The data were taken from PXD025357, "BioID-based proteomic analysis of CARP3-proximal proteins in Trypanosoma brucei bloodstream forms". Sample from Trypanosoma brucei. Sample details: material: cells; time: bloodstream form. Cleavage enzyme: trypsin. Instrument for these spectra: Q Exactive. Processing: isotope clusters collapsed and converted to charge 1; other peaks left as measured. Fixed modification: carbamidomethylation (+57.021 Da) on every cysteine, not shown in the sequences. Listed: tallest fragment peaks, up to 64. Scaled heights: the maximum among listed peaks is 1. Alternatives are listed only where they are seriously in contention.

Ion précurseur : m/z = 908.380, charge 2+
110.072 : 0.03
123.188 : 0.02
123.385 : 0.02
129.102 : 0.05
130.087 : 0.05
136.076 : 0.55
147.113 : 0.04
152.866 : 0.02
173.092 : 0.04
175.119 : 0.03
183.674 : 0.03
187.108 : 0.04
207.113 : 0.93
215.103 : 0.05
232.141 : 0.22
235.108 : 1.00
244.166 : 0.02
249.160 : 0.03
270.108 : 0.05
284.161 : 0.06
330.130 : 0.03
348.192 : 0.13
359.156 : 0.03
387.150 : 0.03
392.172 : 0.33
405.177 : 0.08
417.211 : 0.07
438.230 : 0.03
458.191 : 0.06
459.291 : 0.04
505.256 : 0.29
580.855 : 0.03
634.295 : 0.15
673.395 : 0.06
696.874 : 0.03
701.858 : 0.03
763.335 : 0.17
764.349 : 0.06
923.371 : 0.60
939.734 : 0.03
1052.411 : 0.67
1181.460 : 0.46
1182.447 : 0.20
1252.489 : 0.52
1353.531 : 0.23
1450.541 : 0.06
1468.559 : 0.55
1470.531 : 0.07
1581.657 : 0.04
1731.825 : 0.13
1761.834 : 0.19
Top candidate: AYIS[+27.9949]TAEECEELCGR
Confidence: fair
Runners-up: AYIST[+27.9949]AEECEELCGR (speculative)
Protein's organism: Trypanosoma brucei
Marked peaks for the leading candidate: b2 235.11, a2 207.11, y8 1052.41, y7 923.37, Y immonium 136.08, y12 1468.56, y10 1252.49, y9 1181.46, y3 392.17, y4 505.26, y11 1353.53, y2 232.14, b10 1182.45, y6 763.34, y5 634.30, b3 348.19, y12-H2O 1450.54, b7 764.35, internal TA 173.09, y13 1581.66, y1 175.12, internal AEE 330.13